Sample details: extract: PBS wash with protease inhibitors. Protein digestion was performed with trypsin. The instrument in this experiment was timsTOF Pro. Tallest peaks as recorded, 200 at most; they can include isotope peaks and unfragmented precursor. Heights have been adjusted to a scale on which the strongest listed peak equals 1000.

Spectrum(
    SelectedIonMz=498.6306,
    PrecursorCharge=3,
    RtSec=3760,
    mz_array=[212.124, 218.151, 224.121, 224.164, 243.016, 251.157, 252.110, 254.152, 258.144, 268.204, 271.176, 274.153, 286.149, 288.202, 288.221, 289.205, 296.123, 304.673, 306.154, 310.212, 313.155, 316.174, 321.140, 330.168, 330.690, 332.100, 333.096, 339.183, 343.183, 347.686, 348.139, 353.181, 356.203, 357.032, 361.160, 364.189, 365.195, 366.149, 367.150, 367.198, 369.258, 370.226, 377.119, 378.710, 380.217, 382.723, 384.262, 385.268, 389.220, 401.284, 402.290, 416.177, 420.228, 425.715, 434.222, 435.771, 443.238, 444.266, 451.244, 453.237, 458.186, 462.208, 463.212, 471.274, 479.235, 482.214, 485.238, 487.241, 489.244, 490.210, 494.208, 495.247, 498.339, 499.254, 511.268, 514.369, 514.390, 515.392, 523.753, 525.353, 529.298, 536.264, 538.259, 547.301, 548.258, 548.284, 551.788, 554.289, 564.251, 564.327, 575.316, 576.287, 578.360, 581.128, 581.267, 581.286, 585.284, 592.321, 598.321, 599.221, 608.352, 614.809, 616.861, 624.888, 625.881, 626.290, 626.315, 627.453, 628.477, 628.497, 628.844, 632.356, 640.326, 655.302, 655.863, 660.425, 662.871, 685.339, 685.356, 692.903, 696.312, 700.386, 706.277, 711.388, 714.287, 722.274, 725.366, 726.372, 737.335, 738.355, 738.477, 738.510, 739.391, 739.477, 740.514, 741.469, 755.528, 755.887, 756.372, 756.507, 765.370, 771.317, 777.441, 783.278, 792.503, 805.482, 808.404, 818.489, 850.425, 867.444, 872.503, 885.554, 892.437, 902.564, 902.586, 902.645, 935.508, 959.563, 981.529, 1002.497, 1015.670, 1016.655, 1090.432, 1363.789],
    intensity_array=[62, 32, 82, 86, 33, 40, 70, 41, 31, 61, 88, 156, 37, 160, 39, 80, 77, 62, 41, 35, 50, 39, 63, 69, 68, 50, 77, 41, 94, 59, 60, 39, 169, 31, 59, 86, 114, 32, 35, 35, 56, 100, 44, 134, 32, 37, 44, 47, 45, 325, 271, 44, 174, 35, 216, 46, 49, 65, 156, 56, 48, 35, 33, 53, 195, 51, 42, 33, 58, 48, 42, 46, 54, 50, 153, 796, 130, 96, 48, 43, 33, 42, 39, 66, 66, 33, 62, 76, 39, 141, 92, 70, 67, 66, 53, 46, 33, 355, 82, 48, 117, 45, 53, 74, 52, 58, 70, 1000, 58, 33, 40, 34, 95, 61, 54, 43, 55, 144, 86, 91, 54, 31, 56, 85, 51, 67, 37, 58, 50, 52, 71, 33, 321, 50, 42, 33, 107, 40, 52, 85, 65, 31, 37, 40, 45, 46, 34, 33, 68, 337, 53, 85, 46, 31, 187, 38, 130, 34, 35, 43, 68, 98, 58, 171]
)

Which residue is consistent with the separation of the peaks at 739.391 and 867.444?
Gap: 128.053 | Match: glutamine (Q) | Residue mass: 128.059

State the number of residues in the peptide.
Number of residues: 12.

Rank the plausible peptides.
LNNHLFQLIILR
Confidence in the match: 99%

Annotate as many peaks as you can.
m/z 288.20: y2 +LR
m/z 401.28: y3 +I
m/z 514.37: y4 +I
m/z 627.45: y5 +L
m/z 755.53: y6 +Q
m/z 902.59: y7 +F
m/z 1015.67: y8 +L
m/z 479.24: b4
m/z 592.32: b5 +L
m/z 739.39: b6 +F
m/z 867.44: b7 +Q
m/z 434.22: b7 2+
m/z 547.30: b9 2+ +LI
m/z 271.18: y2-NH3
m/z 384.26: y3-NH3
m/z 738.48: y6-NH3
m/z 885.55: y7-NH3
m/z 1363.79: y11-NH3
m/z 462.21: b4-NH3
m/z 850.43: b7-NH3
m/z 425.72: b7-NH3 2+
m/z 451.24: a4
m/z 564.33: a5
m/z 711.39: a6
m/z 252.11: internal-NH
m/z 365.20: internal-NHL
m/z 366.15: internal-NNH
m/z 389.22: internal-LFQ
m/z 739.48: y6-NH3 M+1